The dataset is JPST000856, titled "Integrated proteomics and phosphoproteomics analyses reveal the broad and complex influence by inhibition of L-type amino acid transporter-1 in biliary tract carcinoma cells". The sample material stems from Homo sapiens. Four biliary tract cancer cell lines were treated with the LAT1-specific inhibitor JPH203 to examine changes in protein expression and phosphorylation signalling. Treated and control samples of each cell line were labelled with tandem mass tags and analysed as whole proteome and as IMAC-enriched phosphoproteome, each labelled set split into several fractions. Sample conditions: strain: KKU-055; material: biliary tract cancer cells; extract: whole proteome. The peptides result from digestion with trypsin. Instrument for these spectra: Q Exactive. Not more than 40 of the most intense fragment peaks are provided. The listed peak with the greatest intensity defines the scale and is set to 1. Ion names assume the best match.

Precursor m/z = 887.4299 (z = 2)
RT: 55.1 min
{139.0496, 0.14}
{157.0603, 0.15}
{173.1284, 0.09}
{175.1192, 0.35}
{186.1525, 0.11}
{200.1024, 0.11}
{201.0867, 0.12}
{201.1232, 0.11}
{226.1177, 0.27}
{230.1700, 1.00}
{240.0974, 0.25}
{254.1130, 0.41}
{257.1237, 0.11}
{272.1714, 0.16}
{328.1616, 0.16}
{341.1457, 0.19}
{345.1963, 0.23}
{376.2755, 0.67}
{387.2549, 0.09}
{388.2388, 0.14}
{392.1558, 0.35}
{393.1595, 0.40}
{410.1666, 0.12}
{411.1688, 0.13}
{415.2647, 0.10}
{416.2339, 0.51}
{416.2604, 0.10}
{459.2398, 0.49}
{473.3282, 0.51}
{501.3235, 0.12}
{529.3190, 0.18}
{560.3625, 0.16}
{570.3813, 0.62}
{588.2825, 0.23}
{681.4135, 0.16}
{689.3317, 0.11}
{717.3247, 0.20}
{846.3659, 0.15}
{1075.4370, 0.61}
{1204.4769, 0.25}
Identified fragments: cleaved tag 230.1700, y1 376.2755, b3 459.2398, y2 473.3282, y3 570.3813, b4 588.2825, y4-18 681.4135, a5 689.3317, b5 717.3247, b6 846.3659, b8 1075.4370, b9 1204.4769
Candidates, best first:
1. (tmt)-GGDEEENDEPPK(tmt) - 0.99
PTMs: a TMT 6/10/11-plex tag on the N-terminus and a TMT 6/10/11-plex tag on K12
Backbone bonds with an ion: 8 of 11
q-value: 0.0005
Taxon: Homo sapiens
Order not fixed by the main ion series: G1-D3, N7-D8